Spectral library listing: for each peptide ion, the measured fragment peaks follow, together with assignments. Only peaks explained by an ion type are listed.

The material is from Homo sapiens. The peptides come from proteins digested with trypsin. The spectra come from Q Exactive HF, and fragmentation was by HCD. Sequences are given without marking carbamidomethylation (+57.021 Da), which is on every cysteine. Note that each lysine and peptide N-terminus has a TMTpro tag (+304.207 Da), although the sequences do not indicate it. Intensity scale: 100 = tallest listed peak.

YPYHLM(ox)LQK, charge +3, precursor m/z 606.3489
110.072 100 Imm-H
136.076 2 Imm-Y
223.156 4 int HL-CO
233.131 3 int LM(ox)-CO
251.151 5 int HL
261.127 5 int LM(ox)
305.215 10 whole tag
398.183 5 int PYH
433.231 35 b4++
440.284 9 a1
451.321 28 y1
468.278 44 b1
489.773 10 b5++
511.268 2 int PYHL
545.325 3 y6++
561.370 3 y2-H2O
562.353 8 y2-NH3
563.290 7 b6++
565.330 4 b2
579.380 19 y2
692.464 18 y3
700.400 15 a3
728.395 70 b3
775.502 21 y4-CH4SO
837.460 6 a4
839.500 4 y4
865.450 8 b4
888.586 7 y5-CH4SO
952.581 2 y5
978.537 2 b5
1025.646 2 y6-CH4SO
Probability: 99%

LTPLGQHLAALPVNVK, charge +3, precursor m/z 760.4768
110.072 100 Imm-H
169.134 6 int PV-CO
197.129 4 int PV
223.156 3 int HL-CO
251.151 6 int HL
305.215 7 whole tag
311.172 9 int PVN
322.188 3 int HLA
393.225 5 int HLAA
396.224 3 int PLGQ
410.241 4 int PVNV
418.299 11 b1
430.780 4 y5++
451.321 49 y1
517.311 3 b7-H2O++
519.347 27 b2
526.315 73 b7++
526.817 80 b7++ 13C
550.390 18 y2
582.858 40 b8++
583.359 51 b8++ 13C
618.376 57 b9++
618.878 80 b9++ 13C
653.895 35 b10++
654.396 55 b10++ 13C
664.433 34 y3
710.435 3 b11++
729.484 13 b4
763.502 7 y4
786.506 12 b5
843.532 4 y5-NH3
860.555 93 y5
886.570 6 a6
914.565 64 b6
973.638 9 y6
974.642 9 y6 13C
1044.676 6 y7
1051.627 5 b7
1115.713 8 y8
1116.717 8 y8 13C
Probability: 99%

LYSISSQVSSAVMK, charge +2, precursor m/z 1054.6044
305.215 38 whole tag
390.303 32 a1
418.299 82 b1
433.310 21 y1-H2O
451.321 100 y1
581.363 49 b2
582.362 73 y2
650.386 10 b3-H2O
668.395 56 b3
681.429 35 y3
752.468 22 y4
753.484 15 a4
763.469 15 b4-H2O
781.479 46 b4
839.500 26 y5
868.513 30 b5
926.532 54 y6
955.547 11 b6
1025.601 27 y7
1046.097 10 precursor-NH3++
1065.595 11 b7-H2O
1083.605 32 b7
1182.669 31 b8
1240.695 11 y9
1269.708 13 b9
1327.724 32 y10
1338.728 9 b10-H2O
1409.765 12 b11-H2O
1427.771 12 b11
1526.841 15 b12
1527.845 20 y12
1690.913 11 y13
Probability: 99%